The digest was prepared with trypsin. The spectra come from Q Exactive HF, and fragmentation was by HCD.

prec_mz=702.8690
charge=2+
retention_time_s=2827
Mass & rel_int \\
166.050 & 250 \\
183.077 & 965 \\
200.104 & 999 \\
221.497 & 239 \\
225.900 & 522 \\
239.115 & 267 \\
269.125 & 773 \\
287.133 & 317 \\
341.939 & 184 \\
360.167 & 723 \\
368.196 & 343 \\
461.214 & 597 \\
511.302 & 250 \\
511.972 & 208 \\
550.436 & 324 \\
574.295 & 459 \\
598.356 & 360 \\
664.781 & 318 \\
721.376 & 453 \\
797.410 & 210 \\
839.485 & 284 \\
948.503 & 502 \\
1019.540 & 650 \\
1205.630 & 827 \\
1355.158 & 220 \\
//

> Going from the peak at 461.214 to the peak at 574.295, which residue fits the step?
The gap amounts to 113.081; the matching residue is leucine or isoleucine (L/I) at residue mass 113.084.

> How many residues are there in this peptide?
Residue count: 13.

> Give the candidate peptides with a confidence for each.
AQSVANLFLTHGF
Match confidence: firm, 99%

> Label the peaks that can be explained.
360.167	y3
461.214	y4
574.295	y5
721.376	y6
948.503	y8
1019.540	y9
1205.630	y11
200.104	b2
287.133	b3
183.077	b2-NH3
269.125	b3-H2O
368.196	b4-H2O
239.115	internal TH

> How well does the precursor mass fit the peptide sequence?
Compared with the calculated m/z (702.8672), the error amounts to +2.6 ppm.